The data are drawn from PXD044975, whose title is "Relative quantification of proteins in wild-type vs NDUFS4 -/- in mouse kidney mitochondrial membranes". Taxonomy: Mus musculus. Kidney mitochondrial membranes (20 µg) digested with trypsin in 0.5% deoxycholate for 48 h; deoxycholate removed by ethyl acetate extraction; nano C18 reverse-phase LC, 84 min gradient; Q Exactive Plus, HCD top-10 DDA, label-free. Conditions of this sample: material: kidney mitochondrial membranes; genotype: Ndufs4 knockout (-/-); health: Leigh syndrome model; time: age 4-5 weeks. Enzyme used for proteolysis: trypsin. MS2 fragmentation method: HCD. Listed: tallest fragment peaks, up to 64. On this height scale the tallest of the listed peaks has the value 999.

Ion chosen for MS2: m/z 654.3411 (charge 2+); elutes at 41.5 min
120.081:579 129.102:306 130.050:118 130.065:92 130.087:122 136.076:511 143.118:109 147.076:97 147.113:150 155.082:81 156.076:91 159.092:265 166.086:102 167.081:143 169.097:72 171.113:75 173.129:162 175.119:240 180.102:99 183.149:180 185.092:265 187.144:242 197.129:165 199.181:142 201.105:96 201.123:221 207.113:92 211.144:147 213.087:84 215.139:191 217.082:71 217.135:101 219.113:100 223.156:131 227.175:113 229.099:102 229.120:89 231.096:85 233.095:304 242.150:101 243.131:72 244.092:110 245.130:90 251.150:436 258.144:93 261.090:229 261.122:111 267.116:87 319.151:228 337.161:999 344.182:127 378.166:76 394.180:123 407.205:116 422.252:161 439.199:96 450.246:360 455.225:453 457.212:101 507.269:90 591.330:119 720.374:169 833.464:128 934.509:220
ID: EMITLETTLEK, good
Calculated monoisotopic mass: 1306.6690 Da | Error: -1.0 ppm | Cleavages seen: 6 of 10 | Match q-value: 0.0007 | Species: Mus musculus | Measured neutral mass: 1306.668 Da | Order taken from the database: E1-M2, T7-E10
Assigned peaks:
* 129.102 = y1-H2O
* 233.095 = a2
* 261.090 = b2
* 934.509 = y8
* 720.374 = y6
* 147.113 = y1
* 833.464 = y7
* 130.087 = y1-NH3
* 591.330 = y5
* 457.212 = b4-H2O
* 258.144 = y2-H2O